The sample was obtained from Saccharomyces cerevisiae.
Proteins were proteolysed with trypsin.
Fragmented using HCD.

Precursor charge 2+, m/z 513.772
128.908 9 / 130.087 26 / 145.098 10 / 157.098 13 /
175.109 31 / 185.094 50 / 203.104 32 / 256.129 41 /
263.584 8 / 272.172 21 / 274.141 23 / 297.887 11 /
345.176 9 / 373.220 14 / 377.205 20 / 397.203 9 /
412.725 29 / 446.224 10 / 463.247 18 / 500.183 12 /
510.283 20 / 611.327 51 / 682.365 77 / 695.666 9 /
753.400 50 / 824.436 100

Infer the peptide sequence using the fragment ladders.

For the precursor at m/z 513.772 in charge state 2+, the neutral mass is 1025.529 Da.

y ladder, read from the C-terminal end, beginning with water plus a proton (19.018):
y2 272.172: +253.154 = a mass that would fit P + R
y3 373.220: +101.048 = T
y4 510.283: +137.063 = H
y5 611.327: +101.044 = T
y6 682.365: +71.038 = A
y7 753.400: +71.035 = A
y8 824.436: +71.036 = A
Gap between the last y ion and the whole peptide (MH+): 202.10 = possibly T + T

b series from the N-terminal end, starting value H+ (1.007):
b2 203.104: +202.097 = a mass that would fit A + M, or C + V, or T + T
b3 274.141: +71.037 = A
b4 345.176: +71.035 = A

Putting the steps together: (202.097 Da)AAATHT(253.154 Da). This is not a full sequence.

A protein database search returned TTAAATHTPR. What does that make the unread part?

The gap of 202.097 is TT, calculated 202.095.
The gap of 253.154 is PR, calculated 253.154.
The peptide's calculated mass is 1025.525 Da.

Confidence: high
Assigned peaks:
  824.436 y8
  682.365 y6
  611.327 y5
  185.094 b2-H2O
  753.400 y7
  256.129 b3-H2O
  203.104 b2
  175.109 a2
  412.725 y8^2
  274.141 b3
  272.172 y2
  510.283 y4
  377.205 y7^2
  463.247 y9^2
  373.220 y3
  345.176 b4